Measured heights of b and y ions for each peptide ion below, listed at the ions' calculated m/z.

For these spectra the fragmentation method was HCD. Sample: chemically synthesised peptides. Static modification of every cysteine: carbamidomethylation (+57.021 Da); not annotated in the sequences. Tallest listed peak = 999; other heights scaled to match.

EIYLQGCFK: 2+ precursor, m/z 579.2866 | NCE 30
147.113	175	y1
243.134	388	b2
294.181	226	y2
320.150	40	y5(2+)
376.692	71	y6(2+)
406.197	125	b3
454.212	117	y3
458.223	88	y7(2+)
511.233	946	y4
519.281	18	b4
639.292	717	y5
752.376	670	y6
915.439	999	y7

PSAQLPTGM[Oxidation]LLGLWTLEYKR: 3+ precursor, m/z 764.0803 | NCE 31
175.119	268	y1
185.092	217	b2
256.129	186	b3
303.214	105	y2
384.188	660	b4
405.229	60	y6(2+)
466.277	173	y3
497.272	863	b5
498.269	365	y7(2+)
583.322	101	y9(2+)
595.320	207	y4
708.404	307	y5
752.394	171	b8
798.434	132	y13(2+)
809.452	521	y6
897.485	999	y15(2+)
899.429	251	b9
954.027	186	y16(2+)
995.531	526	y7
1012.513	230	b10
1097.090	94	y19(2+)
1165.636	552	y9
1278.720	195	y10
1295.703	116	b13
1391.805	101	y11

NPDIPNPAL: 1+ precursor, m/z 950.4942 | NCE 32
132.102	3	y1
203.139	27	y2
212.103	872	b2
300.192	999	y3
327.130	278	b3
414.235	83	y4
440.214	219	b4
511.287	348	y5
537.267	33	b5
624.372	35	y6
651.310	23	b6
748.362	4	b7
819.400	6	b8
836.451	14	y8

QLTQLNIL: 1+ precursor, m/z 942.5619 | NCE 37
242.150	999	b2
245.186	63	y2
343.198	948	b3
471.256	151	b4
584.340	63	b5
698.383	30	b6

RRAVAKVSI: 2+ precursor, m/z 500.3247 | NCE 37
132.102	203	y1
219.134	388	y2
341.727	999	b6(2+)
391.261	436	b7(2+)
554.352	231	b5
682.447	257	b6

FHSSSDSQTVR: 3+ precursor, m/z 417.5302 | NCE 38
175.119	909	y1
274.187	395	y2
285.135	999	b2
372.167	213	b3
375.235	792	y3
459.199	32	b4
503.294	183	y4
546.231	21	b5
590.326	83	y5
661.258	142	b6

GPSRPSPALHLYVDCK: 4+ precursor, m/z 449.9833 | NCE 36
147.113	181	y1
155.081	103	b2
199.611	34	b4(2+)
248.137	31	b5(2+)
291.653	33	b6(2+)
307.143	999	y2
334.182	11	b10(3+)
398.215	103	b4
422.170	314	y3
467.726	104	y7(2+)
495.267	9	b5
500.770	122	b10(2+)
521.239	247	y4
524.268	12	y8(2+)
548.284	119	y14(3+)
557.312	42	b11(2+)
559.787	29	y9(2+)
582.299	54	b6
608.313	40	y10(2+)
638.844	10	b12(2+)
684.302	445	y5
750.389	88	b8
797.386	239	y6
863.473	145	b9
934.445	85	y7

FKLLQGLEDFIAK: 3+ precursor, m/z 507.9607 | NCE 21
147.113	60	y1
218.150	138	y2
276.171	108	b2
315.702	196	b5(2+)
331.234	59	y3
344.213	84	b6(2+)
361.690	100	y6(2+)
400.755	204	b7(2+)
418.232	108	y7(2+)
446.742	63	y8(2+)
465.276	128	b8(2+)
478.302	99	y4
510.772	163	y9(2+)
522.790	45	b9(2+)
593.329	315	y5
623.856	58	y11(2+)
630.397	106	b5
687.419	302	b6
687.903	69	y12(2+)
722.372	999	y6
800.503	73	b7
835.456	62	y7
892.477	331	y8

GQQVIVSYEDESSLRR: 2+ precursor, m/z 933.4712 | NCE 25
175.119	300	y1
186.087	39	b2
314.146	232	b3
413.214	284	b4
526.298	201	b5
531.336	42	y4
618.368	218	y5
621.291	46	y10(2+)
625.367	259	b6
670.826	54	y11(2+)
712.399	44	b7
727.368	57	y12(2+)
747.411	999	y6
776.902	117	y13(2+)
840.931	108	y14(2+)
862.438	151	y7
904.961	53	y15(2+)
1119.532	320	b10
1241.576	147	y10
1340.644	162	y11
1453.728	57	y12
1691.823	137	b15

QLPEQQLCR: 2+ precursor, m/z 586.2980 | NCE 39
175.119	184	y1
242.150	66	b2
335.150	115	y2
339.203	7	b3
448.234	121	y3
465.727	86	y7(2+)
468.245	5	b4
576.292	152	y4
596.304	46	b5
704.351	374	y5
833.393	302	y6
930.446	999	y7
1043.530	7	y8

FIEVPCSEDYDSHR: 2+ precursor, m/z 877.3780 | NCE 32
175.119	67	y1
261.160	463	b2
312.178	25	y2
390.202	538	b3
399.210	181	y3
489.271	35	b4
514.237	21	y4
584.720	36	y9(2+)
633.246	355	y10(2+)
677.300	137	y5
682.780	48	y11(2+)
792.327	53	y6
921.370	32	y7
1008.402	118	y8
1168.432	85	y9
1265.485	999	y10
1364.554	60	y11
1493.596	70	y12

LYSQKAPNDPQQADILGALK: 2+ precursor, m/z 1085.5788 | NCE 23
388.255	95	y4
492.245	72	b4
501.340	47	y5
614.424	152	y6
620.340	189	b5
691.377	629	b6
839.960	39	y16(2+)
902.473	32	b8
947.505	162	y18(2+)
955.984	86	b18(2+)
1012.526	151	b19(2+)
1017.500	993	b9
1153.658	999	y11
1479.780	420	y14
1550.817	143	y15
1556.734	48	b14

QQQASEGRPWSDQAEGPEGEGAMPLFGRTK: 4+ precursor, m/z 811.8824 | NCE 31
147.113	10	y1
248.160	11	y2
257.124	122	b2
385.183	38	b3
409.748	285	y7(2+)
443.212	8	b8(2+)
456.220	10	b4
461.283	117	y4
475.268	61	y8(2+)
539.297	28	y10(2+)
603.819	11	y11(2+)
608.352	194	y5
632.329	43	y12(2+)
685.808	10	b12(2+)
721.436	95	y6
745.377	70	y14(2+)
749.837	18	b13(2+)
773.888	110	y15(2+)
785.356	23	b14(2+)
818.488	999	y7
838.409	47	y16(2+)
839.404	29	y23(3+)
849.877	18	b15(2+)
858.412	45	y24(3+)
873.928	33	y17(2+)
878.388	31	b16(2+)
885.417	23	b8
901.426	20	y25(3+)
926.914	9	b17(2+)
930.436	55	y26(3+)
937.957	20	y18(2+)
949.529	162	y8
954.115	37	y27(3+)
991.435	46	b18(2+)
995.470	16	y19(2+)
996.802	21	y28(3+)
1020.566	59	y9
1038.986	14	y20(2+)
1039.488	19	y29(3+)
1077.587	164	y10
1084.467	23	b20(2+)
1112.978	12	b21(2+)
1180.552	14	y22(2+)
1206.630	36	y11
1263.651	74	y12
1392.694	16	y13
1489.747	20	y14
1546.768	22	y15

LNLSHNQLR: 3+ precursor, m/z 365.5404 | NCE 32
175.119	999	y1
228.134	277	b2
288.203	222	y2
334.185	682	y5(2+)
377.701	476	y6(2+)
416.262	328	y3
434.243	72	y7(2+)
530.305	998	y4
667.363	514	y5
754.395	705	y6